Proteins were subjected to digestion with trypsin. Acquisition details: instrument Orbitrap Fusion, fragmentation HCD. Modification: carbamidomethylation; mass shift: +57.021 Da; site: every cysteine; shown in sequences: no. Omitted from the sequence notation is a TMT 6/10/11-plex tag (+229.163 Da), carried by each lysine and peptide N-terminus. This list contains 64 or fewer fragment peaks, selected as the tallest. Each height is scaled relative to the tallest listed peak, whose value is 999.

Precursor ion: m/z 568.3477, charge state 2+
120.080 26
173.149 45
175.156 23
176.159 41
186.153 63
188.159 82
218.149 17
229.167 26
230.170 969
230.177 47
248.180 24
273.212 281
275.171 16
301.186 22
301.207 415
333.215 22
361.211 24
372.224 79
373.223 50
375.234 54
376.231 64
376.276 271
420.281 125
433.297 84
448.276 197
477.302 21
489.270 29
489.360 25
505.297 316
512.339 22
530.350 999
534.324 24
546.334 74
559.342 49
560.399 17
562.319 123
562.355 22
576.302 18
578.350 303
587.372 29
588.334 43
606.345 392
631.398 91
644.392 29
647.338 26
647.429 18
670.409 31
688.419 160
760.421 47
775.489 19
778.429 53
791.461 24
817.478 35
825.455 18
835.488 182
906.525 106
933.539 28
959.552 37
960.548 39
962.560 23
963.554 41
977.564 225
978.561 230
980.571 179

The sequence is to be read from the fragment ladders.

The precursor at m/z 568.3477, charge 2+, has a neutral mass of 1134.681 Da.

Stepping through the y ions from the C-terminus, beginning from water plus a proton (19.018):
y1 376.276: +357.258 = K(+229.16)
y2 433.297: +57.021 = G
y3 530.350: +97.053 = P
y4 631.398: +101.048 = T
y5 688.419: +57.021 = G
y6 835.488: +147.069 = F
Whole peptide (MH+) minus the last y ion: 300.20 = A with the terminal +229.16

Here is the b series, read from the N-terminus and starting from a proton (1.007):
b1 301.207: +300.200 = A with the terminal +229.16
b2 448.276: +147.069 = F
b3 505.297: +57.021 = G
b4 606.345: +101.048 = T
b6 760.421: +154.076 = maybe G + P; order not shown
From the final b ion to the full peptide (MH+, water subtracted): 357.26 = K(+229.16)

The matching peptide is AFGTPGK; 1134.680 Da is its calculated mass.

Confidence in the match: near certain
Marked peaks: immonium F 120.080 | tag ion 230.170 | a1 273.212 | b1 301.207 | y1 376.276 | a2 420.281 | y2 433.297 | b2 448.276 | a3 477.302 | b3 505.297 | y3-H2O 512.339 | y3 530.350 | precursor-H2O^2 559.342 | a4 578.350 | b4-H2O 588.334 | b4 606.345 | y4 631.398 | y5-H2O 670.409 | y5 688.419 | b6 760.421 | y6-H2O 817.478 | y6 835.488